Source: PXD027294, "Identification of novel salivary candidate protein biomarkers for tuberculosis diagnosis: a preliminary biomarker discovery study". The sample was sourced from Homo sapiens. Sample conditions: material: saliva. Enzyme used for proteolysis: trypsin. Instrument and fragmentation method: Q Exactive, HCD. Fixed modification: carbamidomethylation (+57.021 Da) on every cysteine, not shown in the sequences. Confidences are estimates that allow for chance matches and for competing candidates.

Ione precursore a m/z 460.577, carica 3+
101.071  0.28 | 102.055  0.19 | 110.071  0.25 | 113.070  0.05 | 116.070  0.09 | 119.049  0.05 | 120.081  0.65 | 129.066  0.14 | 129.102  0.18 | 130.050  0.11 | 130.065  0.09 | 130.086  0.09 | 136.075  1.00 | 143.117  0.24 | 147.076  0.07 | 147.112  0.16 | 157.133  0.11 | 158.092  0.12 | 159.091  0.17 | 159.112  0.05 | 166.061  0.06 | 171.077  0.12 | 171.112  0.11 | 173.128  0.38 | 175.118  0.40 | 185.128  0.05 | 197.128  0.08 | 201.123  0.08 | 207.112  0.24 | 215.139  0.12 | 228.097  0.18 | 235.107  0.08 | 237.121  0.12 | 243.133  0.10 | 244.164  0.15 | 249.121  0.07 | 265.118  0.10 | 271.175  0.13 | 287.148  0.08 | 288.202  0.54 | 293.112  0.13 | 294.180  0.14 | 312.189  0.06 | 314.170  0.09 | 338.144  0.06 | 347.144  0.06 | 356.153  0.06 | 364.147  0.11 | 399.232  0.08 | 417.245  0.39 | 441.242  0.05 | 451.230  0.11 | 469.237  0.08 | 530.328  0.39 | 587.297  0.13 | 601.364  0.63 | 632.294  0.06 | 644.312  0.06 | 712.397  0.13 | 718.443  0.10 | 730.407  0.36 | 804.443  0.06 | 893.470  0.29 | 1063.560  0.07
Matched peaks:
175.118  y1 +R
288.202  y2 +L
417.245  y3 +E
530.328  y4 +L
601.364  y5 +A
730.407  y6 +E
893.470  y7 +Y
129.066  b2 +GA
158.092  y1-NH3
271.175  y2-NH3
399.232  y3-H2O
712.397  y6-H2O
356.153  b5-H2O
469.237  b6-H2O
101.071  a2
143.117  internal-GI-CO
157.133  internal-AL-CO
171.112  internal-GI
185.128  internal-AL
215.139  internal-LE-CO
243.133  internal-LE
265.118  internal-YE-CO
293.112  internal-YE
314.170  internal-EAL
364.147  internal-YEA
102.055  E immonium
136.075  Y immonium
What it could be:
#1 GASTGIYEALELR (confident)
Mods: none; Explained intensity: 58%; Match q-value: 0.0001